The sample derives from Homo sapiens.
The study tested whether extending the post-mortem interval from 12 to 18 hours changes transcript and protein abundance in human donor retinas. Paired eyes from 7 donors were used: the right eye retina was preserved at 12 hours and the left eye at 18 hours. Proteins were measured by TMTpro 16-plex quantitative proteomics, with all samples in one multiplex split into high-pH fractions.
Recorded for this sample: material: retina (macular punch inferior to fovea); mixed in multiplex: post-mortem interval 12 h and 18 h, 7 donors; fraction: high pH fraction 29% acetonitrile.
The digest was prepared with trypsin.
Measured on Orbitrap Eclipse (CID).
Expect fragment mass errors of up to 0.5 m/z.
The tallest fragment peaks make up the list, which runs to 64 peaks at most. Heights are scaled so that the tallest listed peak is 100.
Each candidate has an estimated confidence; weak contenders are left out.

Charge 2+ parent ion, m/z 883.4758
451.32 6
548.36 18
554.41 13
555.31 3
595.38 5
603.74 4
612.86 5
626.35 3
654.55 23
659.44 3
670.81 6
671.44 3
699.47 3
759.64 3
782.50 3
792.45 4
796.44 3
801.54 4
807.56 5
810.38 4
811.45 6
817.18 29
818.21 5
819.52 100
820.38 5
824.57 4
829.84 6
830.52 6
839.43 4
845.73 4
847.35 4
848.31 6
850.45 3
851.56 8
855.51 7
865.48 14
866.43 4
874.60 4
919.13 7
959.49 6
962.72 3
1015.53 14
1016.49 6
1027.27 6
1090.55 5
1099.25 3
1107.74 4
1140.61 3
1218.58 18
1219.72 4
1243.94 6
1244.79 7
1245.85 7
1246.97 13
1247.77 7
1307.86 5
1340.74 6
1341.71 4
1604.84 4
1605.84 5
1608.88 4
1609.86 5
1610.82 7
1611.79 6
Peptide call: [TMTpro]-SYAGFEMQPK[TMTpro]
ID confidence: probable
Alternative assignments: none
Mods: a TMTpro tag on the N-terminus and a TMTpro tag on K10
Molecular formula: C68[13C]14H126N14[15N]4O22S
Calculated monoisotopic mass: 1764.9366 Da
Precursor error: +0.3 ppm
Intensity explained: 17%
Bond coverage: 7 of 9
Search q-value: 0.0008
Protein: T-complex protein 1 subunit eta (CCT7, Q99832)
Protein positions: 221-230
Protein's organism: Homo sapiens
Cleavage: one end was not made by the enzyme
Stretches of unproven order: S1-Y2, G4-F5
Labelled peaks:
- y_1+, 451.32
- y_2+, 548.36
- b_2+, 555.31
- b_3+, 626.35
- y_3-NH3+, 659.44
- y_4+, 807.56
- b_5+, 830.52
- precursor-H2O++, 874.60
- b_6+, 959.49
- b_7+, 1090.55
- y_7+, 1140.61
- b_8+, 1218.58
- b_8+ M+1, 1219.72